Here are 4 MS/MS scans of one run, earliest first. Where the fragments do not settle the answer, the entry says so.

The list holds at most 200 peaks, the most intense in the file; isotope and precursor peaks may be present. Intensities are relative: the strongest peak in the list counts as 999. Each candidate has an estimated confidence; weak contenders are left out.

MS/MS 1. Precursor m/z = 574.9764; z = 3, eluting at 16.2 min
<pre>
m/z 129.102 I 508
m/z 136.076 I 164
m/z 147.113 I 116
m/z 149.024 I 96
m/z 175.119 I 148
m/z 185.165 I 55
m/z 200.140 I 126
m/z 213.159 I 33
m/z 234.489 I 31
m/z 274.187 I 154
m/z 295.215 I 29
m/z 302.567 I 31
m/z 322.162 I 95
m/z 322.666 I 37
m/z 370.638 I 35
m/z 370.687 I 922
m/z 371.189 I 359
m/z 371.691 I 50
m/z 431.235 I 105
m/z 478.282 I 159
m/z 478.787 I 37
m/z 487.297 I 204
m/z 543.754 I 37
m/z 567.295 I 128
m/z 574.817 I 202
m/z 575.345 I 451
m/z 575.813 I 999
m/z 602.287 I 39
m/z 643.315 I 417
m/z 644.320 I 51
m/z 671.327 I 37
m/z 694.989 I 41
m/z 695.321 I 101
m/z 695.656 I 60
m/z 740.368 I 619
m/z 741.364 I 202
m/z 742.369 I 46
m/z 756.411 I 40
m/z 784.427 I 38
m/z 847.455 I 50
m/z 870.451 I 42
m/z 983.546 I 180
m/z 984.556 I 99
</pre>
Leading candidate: unassigned

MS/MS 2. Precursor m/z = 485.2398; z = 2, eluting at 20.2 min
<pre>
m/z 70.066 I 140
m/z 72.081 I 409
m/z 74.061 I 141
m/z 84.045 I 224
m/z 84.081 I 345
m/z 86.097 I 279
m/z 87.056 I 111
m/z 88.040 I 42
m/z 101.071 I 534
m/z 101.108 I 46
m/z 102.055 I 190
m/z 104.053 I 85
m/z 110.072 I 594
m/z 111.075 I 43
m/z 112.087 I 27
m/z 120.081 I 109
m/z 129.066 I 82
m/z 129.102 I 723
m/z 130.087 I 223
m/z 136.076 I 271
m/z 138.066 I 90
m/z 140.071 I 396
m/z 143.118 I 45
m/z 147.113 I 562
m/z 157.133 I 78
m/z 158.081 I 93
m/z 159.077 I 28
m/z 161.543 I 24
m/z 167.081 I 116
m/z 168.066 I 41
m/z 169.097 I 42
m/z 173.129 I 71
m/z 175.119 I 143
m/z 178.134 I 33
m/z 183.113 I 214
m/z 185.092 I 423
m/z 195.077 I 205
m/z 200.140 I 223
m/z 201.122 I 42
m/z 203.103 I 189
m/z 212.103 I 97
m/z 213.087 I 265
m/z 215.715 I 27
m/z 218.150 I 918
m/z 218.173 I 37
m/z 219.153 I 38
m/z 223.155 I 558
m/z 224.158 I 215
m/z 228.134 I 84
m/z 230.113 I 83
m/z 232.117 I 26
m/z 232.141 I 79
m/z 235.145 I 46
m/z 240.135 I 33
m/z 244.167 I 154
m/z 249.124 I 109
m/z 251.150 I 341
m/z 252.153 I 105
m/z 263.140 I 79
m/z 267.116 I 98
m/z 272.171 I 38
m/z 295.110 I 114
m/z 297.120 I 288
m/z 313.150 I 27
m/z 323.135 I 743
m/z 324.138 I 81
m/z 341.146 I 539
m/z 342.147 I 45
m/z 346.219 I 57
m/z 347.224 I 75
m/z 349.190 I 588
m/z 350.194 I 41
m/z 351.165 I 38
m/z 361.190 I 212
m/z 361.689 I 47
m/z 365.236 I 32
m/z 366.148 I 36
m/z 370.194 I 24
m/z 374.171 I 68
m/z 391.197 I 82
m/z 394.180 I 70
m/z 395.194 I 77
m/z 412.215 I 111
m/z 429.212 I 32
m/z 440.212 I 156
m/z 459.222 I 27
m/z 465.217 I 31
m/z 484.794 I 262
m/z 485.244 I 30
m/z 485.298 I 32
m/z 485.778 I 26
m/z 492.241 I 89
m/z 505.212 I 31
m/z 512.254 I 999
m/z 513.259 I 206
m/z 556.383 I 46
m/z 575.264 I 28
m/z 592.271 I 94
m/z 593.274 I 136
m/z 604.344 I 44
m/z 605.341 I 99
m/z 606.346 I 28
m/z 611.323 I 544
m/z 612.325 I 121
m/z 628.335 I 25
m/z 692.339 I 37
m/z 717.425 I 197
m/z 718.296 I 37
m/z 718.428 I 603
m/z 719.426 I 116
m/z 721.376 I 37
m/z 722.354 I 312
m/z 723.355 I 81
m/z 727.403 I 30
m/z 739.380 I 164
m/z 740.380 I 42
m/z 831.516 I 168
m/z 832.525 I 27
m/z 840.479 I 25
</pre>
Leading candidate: unidentified

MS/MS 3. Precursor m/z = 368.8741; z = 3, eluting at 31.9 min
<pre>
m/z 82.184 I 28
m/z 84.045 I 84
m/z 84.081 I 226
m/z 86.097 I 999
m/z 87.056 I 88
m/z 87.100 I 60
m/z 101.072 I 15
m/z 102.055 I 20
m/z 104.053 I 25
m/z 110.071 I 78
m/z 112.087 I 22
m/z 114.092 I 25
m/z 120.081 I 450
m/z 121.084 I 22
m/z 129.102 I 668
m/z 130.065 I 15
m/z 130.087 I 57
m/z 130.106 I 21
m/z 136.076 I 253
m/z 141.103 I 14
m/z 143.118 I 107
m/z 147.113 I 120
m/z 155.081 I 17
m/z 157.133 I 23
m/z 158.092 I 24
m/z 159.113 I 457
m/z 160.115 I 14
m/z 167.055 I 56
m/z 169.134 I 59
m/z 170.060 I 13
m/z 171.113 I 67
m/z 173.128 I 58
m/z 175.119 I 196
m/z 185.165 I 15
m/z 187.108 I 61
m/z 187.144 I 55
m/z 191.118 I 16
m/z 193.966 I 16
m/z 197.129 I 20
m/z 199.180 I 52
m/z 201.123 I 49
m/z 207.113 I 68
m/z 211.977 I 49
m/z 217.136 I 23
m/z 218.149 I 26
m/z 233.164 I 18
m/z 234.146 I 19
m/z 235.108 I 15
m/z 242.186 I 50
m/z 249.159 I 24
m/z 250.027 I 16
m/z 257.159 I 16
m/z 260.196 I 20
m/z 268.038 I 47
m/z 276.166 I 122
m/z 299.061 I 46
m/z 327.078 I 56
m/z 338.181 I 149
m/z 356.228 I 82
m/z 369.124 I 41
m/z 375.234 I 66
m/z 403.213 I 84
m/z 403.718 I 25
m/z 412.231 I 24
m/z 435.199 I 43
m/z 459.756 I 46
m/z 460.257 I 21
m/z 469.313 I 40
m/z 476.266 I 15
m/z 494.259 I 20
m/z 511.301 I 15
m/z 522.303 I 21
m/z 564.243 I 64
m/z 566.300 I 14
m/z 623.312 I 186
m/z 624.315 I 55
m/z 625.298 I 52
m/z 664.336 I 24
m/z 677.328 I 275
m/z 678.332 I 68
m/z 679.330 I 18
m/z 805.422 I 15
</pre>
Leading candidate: SVIKLEMER
Probability correct: 45%
Alternative assignments: SVLKLEMER (confidence 45%)
These differ only by I and L, which have the same mass.
Ion assignments, assuming the first: 84.045 imm E-H2O; 84.081 imm K-NH3; 86.097 imm L/I; 87.100 imm L/I iso1; 102.055 imm E; 104.053 imm M; 112.087 imm R-NH3; 158.092 y1-NH3; 159.113 a2; 160.115 a2 iso1; 175.119 y1; 187.108 b2; 403.213 y6 2+; 403.718 y6 2+ iso1; 435.199 y3; 459.756 y7 2+; 460.257 y7 2+ iso1; 564.243 y4; 677.328 y5; 678.332 y5 iso1; 679.330 y5 iso2; 805.422 y6

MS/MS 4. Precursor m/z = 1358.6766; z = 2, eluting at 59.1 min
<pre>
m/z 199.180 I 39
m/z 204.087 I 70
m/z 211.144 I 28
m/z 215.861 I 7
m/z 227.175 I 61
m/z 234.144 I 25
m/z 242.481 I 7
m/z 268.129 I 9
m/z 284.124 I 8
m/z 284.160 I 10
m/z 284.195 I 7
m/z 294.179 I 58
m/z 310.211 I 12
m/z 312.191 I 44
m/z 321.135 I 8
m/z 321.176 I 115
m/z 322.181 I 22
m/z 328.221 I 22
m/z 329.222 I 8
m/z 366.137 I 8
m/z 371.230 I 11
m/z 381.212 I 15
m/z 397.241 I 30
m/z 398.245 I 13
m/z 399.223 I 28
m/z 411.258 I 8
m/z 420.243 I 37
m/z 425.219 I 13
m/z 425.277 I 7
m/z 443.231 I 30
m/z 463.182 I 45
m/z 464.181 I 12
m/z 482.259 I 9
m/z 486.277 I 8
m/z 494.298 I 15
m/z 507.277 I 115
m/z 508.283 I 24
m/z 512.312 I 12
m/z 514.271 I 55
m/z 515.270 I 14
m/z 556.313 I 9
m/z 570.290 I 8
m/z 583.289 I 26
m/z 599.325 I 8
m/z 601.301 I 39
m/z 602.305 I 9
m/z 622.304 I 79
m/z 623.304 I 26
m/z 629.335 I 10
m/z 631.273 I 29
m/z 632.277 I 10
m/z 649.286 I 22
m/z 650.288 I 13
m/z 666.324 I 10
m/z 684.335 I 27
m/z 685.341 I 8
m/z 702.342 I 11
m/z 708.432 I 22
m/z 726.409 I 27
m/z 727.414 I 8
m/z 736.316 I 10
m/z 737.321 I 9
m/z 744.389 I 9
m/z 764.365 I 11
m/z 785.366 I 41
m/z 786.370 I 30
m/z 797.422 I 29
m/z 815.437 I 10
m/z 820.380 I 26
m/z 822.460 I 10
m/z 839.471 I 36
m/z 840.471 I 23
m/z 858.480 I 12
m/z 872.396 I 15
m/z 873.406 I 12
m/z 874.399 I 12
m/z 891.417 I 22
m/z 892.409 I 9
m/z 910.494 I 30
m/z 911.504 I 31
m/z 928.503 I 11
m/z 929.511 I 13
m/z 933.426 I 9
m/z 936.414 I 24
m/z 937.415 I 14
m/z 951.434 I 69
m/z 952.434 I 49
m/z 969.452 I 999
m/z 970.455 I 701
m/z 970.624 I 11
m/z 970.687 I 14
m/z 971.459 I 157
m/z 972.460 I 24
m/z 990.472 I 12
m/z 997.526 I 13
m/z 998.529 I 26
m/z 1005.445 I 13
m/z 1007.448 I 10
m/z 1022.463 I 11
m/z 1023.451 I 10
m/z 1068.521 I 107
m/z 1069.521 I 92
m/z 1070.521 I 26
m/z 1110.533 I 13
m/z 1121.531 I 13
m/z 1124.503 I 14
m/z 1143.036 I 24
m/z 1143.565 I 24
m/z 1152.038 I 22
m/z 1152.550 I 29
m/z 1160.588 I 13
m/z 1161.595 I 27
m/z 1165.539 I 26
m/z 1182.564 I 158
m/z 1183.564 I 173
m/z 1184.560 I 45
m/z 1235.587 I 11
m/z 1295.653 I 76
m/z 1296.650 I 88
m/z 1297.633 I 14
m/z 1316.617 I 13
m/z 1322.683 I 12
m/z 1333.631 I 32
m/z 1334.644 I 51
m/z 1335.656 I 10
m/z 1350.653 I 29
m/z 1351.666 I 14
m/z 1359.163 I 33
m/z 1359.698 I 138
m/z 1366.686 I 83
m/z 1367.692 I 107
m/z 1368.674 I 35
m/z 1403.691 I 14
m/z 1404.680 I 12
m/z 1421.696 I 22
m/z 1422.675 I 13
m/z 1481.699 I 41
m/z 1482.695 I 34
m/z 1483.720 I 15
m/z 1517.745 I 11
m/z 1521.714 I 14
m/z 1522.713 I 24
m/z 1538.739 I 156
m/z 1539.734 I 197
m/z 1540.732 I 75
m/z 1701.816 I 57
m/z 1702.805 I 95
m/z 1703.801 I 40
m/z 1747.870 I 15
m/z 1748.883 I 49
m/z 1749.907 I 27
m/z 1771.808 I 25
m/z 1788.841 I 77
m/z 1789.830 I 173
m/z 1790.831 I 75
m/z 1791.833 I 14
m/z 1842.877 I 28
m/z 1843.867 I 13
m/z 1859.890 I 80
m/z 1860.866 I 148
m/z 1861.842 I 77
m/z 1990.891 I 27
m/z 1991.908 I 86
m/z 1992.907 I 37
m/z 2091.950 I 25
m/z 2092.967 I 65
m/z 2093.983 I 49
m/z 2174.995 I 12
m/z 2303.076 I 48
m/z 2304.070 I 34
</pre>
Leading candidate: no reliable match

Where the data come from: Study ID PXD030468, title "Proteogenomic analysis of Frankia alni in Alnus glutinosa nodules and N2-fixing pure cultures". Pellets lysed in LDS buffer with bead-beating, short SDS-PAGE, single-band in-gel reduction, iodoacetamide alkylation and trypsin digestion. NanoLC C18 60 min gradient on a Q Exactive HF, Top20 data-dependent acquisition, spectral counting. Sample conditions: organism: Frankia alni; strain: ACN14a. Protease used: trypsin. MS instrument: Q Exactive HF.